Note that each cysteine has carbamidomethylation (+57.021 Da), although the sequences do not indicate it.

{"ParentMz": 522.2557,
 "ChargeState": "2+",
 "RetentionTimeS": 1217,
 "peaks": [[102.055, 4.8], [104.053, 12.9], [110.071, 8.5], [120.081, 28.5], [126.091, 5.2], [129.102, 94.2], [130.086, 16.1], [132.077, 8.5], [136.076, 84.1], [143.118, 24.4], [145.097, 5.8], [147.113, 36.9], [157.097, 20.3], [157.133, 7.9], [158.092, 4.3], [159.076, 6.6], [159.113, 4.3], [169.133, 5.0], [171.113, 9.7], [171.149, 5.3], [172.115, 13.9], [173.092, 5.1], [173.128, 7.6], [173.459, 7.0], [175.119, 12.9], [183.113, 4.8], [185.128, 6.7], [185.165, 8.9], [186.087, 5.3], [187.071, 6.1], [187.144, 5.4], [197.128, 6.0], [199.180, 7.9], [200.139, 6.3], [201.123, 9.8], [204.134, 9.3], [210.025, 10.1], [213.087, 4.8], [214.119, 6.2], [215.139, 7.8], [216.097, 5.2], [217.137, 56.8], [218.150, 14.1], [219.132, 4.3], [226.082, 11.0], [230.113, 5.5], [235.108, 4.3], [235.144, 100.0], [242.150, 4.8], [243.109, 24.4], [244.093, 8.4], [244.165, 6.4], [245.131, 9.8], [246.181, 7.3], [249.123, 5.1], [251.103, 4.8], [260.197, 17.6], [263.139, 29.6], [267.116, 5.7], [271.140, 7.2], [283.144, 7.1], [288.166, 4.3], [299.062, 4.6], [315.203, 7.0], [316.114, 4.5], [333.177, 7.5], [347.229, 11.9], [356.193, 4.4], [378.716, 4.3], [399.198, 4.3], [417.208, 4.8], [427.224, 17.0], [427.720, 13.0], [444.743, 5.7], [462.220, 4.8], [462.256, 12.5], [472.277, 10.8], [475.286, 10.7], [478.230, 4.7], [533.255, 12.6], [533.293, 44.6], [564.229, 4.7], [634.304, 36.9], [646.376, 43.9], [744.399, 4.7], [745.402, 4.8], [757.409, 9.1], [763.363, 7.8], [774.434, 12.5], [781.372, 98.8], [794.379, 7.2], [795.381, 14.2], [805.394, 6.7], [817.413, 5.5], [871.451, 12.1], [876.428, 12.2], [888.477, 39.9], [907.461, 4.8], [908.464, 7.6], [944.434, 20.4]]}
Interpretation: VYFTAEDAK
Posterior probability: 99%
Could also be: n/a
Mods: none
Calculated mass: 1042.4971 Da
Precursor error: -0.3 ppm
Intensity explained: 44%
Backbone bonds with an ion: 8 of 8
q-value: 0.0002
Neutral mass: 1042.497 Da
Identified fragments: a2 at 235.144; y7 at 781.372; y1-H2O at 129.102; immonium Y at 136.076; y1 at 147.113; y6 at 634.304; b2 at 263.139; immonium F at 120.081; y8 at 944.434; y1-NH3 at 130.086; y2 at 218.150; y5 at 533.255; b2-H2O at 245.131; y2-NH3 at 201.123; y7-H2O at 763.363; y3 at 333.177; y2-H2O at 200.139; immonium E at 102.055; y4 at 462.220; internal AED at 316.114
Probable co-eluting peptide: GVNQLADTVK (2+, m/z 522.79): b2 at 157.097; y2 at 246.181; b3 at 271.140; y3 at 347.229; b4 at 399.198; y4 at 462.256; y5 at 533.293; y6 at 646.376; y7 at 774.434; y8 at 888.477

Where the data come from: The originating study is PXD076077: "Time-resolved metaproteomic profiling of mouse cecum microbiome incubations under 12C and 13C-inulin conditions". Cecal microbial cells incubated anaerobically at 37 °C in 10-fold diluted Gifu medium with 4 g/l inulin or U-13C-inulin; proteins trypsin-digested; label-free DDA LC-MS/MS on Orbitrap Fusion. Cleaved with trypsin. Mass spectrometer Orbitrap Fusion, fragmentation HCD.